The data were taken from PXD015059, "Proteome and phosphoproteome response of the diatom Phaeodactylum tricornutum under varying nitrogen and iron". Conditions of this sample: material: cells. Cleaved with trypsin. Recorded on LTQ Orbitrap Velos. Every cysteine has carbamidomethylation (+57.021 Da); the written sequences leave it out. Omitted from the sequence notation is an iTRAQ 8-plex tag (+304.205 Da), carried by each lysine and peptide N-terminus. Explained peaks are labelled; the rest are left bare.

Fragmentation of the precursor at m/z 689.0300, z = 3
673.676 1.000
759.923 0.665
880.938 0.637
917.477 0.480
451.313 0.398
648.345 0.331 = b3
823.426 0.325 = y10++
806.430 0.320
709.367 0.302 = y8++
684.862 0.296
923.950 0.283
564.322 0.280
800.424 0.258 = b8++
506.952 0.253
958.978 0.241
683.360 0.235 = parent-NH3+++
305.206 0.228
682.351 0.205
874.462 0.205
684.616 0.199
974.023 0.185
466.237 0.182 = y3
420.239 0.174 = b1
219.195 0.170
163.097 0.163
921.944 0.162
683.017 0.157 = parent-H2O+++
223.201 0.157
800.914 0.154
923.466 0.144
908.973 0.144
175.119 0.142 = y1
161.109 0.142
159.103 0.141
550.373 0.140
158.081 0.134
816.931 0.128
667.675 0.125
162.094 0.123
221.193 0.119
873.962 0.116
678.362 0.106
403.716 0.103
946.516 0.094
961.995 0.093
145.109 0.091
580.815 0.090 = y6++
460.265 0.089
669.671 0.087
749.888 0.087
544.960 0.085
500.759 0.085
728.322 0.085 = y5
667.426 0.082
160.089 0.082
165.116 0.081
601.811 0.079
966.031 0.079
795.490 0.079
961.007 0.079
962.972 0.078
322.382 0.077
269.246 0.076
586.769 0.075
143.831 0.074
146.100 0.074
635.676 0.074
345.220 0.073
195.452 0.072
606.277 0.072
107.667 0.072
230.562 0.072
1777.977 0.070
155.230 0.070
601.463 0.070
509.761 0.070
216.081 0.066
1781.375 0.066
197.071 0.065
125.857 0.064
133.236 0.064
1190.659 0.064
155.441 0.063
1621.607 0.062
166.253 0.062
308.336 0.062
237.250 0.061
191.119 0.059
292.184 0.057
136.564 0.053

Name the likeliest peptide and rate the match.
DIDQEKFDQYR - 95%

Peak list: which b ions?
b1, b3 and b8.